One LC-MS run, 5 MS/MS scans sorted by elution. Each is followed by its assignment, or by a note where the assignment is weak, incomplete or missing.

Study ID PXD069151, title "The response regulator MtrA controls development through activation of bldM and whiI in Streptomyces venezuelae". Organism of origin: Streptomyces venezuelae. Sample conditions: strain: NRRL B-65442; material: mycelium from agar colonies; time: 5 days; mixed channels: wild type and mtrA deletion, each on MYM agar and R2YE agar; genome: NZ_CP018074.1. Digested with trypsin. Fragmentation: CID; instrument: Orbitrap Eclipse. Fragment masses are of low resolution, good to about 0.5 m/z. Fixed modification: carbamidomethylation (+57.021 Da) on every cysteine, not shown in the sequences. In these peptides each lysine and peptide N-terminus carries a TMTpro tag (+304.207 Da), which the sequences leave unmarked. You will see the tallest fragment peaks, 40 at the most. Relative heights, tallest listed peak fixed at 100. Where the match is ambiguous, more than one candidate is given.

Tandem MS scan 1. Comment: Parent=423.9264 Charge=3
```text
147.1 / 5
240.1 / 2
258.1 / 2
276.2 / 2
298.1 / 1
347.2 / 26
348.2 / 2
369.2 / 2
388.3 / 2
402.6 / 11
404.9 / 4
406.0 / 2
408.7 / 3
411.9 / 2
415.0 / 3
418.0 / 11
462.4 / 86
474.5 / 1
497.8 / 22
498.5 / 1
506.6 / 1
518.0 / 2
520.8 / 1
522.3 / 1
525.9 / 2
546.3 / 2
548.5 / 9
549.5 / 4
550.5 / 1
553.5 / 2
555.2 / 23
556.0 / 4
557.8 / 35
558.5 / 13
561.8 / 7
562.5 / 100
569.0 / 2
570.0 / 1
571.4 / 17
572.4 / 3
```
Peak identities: none made
Candidate peptides: unassigned

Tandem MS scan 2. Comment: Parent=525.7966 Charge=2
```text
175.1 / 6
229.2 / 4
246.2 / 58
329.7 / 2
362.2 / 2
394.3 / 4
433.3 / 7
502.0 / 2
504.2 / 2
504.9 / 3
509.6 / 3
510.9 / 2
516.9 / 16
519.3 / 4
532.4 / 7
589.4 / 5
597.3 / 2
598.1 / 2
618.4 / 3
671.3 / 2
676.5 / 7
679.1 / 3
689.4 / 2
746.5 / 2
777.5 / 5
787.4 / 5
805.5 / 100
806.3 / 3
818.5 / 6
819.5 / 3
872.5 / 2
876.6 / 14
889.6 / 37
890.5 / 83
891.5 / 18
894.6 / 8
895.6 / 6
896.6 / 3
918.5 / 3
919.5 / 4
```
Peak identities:
175.1  y1
229.2  y2-NH3
246.2  y2
362.2  b1
433.3  b2
516.9  precursor-H2O++
519.3  y5
532.4  b3
589.4  b4
618.4  y6
671.3  y7-H2O
676.5  b5
689.4  y7
777.5  a6
787.4  b6-H2O
805.5  b6
876.6  b7
Candidate peptides:
* GAVGSEAR	95%
Molecular formula: C37[13C]7H76N12[15N]2O15
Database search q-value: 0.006

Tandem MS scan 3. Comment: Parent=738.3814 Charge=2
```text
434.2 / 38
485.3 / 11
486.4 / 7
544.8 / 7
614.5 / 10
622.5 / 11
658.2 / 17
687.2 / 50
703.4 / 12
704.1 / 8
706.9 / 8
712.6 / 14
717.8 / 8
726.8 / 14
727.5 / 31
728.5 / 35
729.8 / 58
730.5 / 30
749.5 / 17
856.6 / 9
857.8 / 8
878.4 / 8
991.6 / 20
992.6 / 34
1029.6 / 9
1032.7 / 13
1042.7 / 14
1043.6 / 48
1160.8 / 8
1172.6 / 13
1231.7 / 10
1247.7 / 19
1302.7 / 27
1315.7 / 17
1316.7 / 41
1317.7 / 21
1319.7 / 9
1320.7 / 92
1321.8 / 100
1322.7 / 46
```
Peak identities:
434.2  b1
485.3  y5
727.5  y7
729.8  precursor-H2O++
749.5  b3
856.6  y8
991.6  b5
1042.7  y9
Candidate peptides:
* EWEQNPAAAR	70%
* none of these	30%

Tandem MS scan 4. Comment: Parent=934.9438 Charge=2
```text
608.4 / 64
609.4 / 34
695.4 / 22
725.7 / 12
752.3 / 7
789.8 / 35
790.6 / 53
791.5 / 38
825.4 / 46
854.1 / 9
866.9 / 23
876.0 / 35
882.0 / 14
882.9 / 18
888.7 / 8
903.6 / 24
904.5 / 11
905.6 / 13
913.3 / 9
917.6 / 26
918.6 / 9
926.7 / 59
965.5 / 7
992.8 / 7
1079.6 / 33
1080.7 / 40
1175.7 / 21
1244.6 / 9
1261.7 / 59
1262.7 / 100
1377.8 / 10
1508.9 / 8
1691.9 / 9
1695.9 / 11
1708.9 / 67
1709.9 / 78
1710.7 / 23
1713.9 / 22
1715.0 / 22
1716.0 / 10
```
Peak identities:
608.4  b3
695.4  b4
790.6  y7
905.6  y8
1079.6  b8
1244.6  y12-NH3
1261.7  y12
1377.8  b11
1508.9  b12
Candidate peptides:
* GMDSPTADIANMGER	90%
Molecular formula: C69[13C]7H126N20[15N]2O28S2
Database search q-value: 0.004

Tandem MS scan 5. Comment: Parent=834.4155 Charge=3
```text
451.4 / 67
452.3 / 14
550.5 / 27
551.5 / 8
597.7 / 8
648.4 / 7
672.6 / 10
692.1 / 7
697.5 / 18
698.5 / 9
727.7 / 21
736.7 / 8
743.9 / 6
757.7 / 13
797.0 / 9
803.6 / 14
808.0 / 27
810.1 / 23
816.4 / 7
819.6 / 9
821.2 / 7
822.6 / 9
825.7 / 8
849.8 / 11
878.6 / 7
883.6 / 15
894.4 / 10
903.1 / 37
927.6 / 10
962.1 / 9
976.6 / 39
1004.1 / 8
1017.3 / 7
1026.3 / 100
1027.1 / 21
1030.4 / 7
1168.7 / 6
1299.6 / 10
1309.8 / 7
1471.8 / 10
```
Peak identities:
451.4  y1
452.3  y1 isotope
550.5  y2
551.5  y2 isotope
692.1  b9-H2O++
697.5  y3
698.5  y3 isotope
727.7  b10-H2O++
736.7  b10++
810.1  b11++
883.6  y5
903.1  b13++
976.6  b14++
1017.3  b15-H2O++
1026.3  b15++
1168.7  b7
1299.6  b8
1471.8  b10
Candidate peptides:
* QFSGEWEMTAM(ox)GEFVK	98%
Molecular formula: C100[13C]14H171N21[15N]4O33S2
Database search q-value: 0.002